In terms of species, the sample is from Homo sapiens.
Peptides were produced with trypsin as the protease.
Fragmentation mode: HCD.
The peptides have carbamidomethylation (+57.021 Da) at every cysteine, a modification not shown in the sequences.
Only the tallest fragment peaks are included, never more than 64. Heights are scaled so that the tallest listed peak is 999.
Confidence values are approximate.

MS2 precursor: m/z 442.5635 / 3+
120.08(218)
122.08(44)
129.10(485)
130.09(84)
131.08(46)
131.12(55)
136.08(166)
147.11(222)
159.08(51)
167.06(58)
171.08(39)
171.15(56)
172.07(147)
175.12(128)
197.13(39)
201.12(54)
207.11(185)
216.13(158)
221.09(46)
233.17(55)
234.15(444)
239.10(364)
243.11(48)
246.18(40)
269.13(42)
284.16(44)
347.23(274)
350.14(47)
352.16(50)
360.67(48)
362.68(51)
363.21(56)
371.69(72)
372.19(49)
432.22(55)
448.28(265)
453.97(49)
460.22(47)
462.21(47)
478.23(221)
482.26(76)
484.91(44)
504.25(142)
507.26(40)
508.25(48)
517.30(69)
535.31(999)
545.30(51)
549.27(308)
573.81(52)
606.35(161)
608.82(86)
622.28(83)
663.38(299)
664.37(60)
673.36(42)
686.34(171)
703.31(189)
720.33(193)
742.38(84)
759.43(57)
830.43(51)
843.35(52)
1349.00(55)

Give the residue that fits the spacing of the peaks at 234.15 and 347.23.
Spacing 113.08 -> leucine or isoleucine (L/I), residue mass 113.08.

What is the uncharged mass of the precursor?
From (m/z − 1.00728) × 3 we get 1324.669 Da.

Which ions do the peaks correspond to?
120.08	immonium F
129.10	y1-H2O
130.09	y1-NH3
131.08	internal AS-CO
147.11	y1
159.08	internal AS
172.07	internal NG
201.12	internal LS
216.13	b2
234.15	y2
243.11	internal ANG
347.23	y3
352.16	b7-NH3 2+
360.67	b7 2+
363.21	b3
448.28	y4
460.22	b4-H2O
478.23	b4
517.30	y5-H2O
535.31	y5
549.27	b5
606.35	y6
663.38	y7
703.31	b7-NH3
720.33	b7
830.43	y9-H2O

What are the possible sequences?
KSFDANGASTLSK
Confidence: very strong

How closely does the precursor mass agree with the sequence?
The theoretical m/z is 442.5614, which gives an error of +4.8 ppm.

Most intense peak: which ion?
The ion y5 gives the peak at m/z 535.31; it corresponds to the last 5 residues (STLSK), charge 1+.

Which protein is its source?
WW domain-containing adapter protein with coiled-coil (WAC, Q9BTA9), residues 278 to 290.

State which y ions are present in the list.
y1, y2, y3, y4, y5, y6 and y7.